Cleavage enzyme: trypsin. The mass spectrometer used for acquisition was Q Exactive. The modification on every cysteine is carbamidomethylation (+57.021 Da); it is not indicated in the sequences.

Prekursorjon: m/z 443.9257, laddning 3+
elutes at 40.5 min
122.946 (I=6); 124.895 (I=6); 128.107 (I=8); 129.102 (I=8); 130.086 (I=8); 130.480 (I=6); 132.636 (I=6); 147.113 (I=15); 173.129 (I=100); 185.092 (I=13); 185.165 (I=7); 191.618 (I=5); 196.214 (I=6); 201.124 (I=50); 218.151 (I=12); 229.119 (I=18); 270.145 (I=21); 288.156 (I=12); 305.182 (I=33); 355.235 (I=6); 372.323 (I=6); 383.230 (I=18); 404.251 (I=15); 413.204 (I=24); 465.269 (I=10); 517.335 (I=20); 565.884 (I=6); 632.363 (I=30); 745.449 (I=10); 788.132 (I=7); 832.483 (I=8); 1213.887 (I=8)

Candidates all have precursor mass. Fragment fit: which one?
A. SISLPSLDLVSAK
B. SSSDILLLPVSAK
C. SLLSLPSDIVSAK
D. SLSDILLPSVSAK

The answer is A. Matched b and y fragment ions: 11 for A, 4 for B, 8 for C and 6 for D.

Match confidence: confident
Assignments: 129.102 is y1-H2O; 130.086 is y1-NH3; 147.113 is y1; 173.129 is a2; 185.092 is internal PS; 201.124 is b2; 218.151 is y2; 229.119 is internal LD; 270.145 is b3-H2O; 288.156 is b3; 305.182 is y3; 383.230 is b4-H2O; 404.251 is y4; 413.204 is internal PSLD; 465.269 is y9++; 517.335 is y5; 632.363 is y6; 745.449 is y7; 832.483 is y8